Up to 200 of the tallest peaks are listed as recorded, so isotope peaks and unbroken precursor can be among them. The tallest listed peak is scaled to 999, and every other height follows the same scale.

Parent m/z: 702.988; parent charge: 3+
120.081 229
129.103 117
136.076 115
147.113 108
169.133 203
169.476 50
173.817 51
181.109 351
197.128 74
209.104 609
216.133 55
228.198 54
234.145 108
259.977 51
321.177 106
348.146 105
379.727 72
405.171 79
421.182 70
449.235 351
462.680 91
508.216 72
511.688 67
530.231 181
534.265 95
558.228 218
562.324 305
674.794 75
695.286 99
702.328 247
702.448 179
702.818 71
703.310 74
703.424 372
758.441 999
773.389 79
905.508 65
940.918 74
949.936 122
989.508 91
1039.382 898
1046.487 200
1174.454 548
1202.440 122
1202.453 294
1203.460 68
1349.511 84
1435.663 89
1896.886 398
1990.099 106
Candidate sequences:
1) HAPDIHNDDYFPVLGASSK, carrying an aluminium ion in place of three protons (+23.958 Da) at an undetermined site (highly likely)
Protein's organism: Trichoplusia ni
Observed mass: 2105.942 Da
Annotation:
  120.081 imm. F
  129.103 y1-H2O
  136.076 imm. Y
  147.113 y1
  169.133 internal PV-CO
  181.109 a2
  197.128 internal PV
  209.104 b2
  216.133 y2-H2O
  234.145 y2
  321.177 y3
  348.146 b6^2
  379.727 y8^2
  405.171 b7^2
  449.235 y5
  462.680 b8^2
  511.688 b9-NH3^2
  530.231 a5
  558.228 b5
  562.324 y6
  695.286 b6
  758.441 y8
  905.508 y9
  940.918 y17-H2O^2
  949.936 y17^2
  1039.382 b9
  1174.454 a10
  1202.440 b10
  1349.511 b11

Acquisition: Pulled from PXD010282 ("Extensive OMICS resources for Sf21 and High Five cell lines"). Species listed for the study: Spodoptera frugiperda and Trichoplusia ni. Enzyme used for proteolysis: trypsin. Charge deconvolution was applied to those fragments whose charge was readable.